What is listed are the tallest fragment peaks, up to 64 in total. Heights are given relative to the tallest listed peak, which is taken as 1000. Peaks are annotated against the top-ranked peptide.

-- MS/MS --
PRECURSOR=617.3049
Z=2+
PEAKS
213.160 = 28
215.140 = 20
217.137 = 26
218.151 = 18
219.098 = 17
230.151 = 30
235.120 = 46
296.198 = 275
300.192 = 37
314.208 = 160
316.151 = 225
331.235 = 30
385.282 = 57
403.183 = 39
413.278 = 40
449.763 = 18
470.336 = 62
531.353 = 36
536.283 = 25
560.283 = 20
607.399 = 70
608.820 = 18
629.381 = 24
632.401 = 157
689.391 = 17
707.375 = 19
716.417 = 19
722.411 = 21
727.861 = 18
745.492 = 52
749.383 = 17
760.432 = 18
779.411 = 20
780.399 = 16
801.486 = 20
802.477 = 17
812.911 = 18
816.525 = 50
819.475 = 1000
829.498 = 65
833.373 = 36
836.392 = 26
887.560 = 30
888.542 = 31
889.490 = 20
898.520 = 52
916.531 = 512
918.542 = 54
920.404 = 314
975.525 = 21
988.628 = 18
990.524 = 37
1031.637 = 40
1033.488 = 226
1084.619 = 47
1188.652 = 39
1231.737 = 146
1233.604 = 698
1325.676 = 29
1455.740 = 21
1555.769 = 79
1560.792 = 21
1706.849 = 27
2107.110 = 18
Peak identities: 536.283 y4 | 833.373 y6 +C[Carbamidomethyl]H | 920.404 y7 +S | 1033.488 y8 +I | 314.208 b3 +SLI | 296.198 b3-H2O | 1233.604 precursor
Candidates:
#1 SLISC[Carbamidomethyl]HDVFR: 50%
#2 something else: 50%

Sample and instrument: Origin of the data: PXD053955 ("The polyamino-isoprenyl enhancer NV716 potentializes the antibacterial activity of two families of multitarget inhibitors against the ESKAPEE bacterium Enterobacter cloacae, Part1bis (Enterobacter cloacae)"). Organism(s): Enterobacter cloacae. Sample conditions: strain: ATCC 23355; material: cell lysate; extract: streptavidin enrichment of click-labelled proteins. Proteins were digested with trypsin. Tandem mass spectra were obtained on Q Exactive Plus. Note that fragments of known charge are reported as if singly charged.